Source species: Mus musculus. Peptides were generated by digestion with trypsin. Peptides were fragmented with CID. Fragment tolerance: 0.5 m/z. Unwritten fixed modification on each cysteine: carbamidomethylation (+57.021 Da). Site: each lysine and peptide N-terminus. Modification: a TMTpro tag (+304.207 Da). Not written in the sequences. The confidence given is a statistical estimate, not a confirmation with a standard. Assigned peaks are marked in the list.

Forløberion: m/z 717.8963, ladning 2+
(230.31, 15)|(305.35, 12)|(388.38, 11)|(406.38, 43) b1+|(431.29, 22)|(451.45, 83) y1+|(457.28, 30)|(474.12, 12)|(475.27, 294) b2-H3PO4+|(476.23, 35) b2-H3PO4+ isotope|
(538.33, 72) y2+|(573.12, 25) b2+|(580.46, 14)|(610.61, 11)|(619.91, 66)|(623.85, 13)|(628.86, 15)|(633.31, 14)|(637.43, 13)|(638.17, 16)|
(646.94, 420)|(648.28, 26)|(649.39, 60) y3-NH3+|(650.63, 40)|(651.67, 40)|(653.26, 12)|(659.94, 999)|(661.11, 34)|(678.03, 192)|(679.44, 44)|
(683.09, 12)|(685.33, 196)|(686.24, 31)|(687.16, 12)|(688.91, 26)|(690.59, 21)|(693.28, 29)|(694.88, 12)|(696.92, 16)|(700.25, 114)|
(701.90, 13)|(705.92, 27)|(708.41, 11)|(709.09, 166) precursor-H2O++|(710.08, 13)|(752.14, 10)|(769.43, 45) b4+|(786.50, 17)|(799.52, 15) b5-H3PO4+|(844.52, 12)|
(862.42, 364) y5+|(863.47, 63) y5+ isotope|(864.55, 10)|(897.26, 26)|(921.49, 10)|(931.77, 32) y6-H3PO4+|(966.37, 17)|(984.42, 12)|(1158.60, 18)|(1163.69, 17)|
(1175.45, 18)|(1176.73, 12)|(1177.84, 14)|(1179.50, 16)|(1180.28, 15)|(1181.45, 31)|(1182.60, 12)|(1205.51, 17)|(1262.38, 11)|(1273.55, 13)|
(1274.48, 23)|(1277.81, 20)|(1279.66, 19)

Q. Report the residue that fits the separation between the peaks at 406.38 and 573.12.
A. A residue mass of 167.00, that of serine (S) with phosphorylation, matches the observed gap of 166.74.

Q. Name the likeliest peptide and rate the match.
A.
1) TS[+79.9663]PVQSK: 0.98

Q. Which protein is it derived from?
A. Growth arrest-specific protein 2 (Gas2, P11862), residues 282 to 288.

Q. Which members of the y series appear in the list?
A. y1, y2 and y5.

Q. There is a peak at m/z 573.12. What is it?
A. The identity of the m/z 573.12 peak is b2+: the first 2 residues (TS), charge 1+.

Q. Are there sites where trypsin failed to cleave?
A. No site was missed.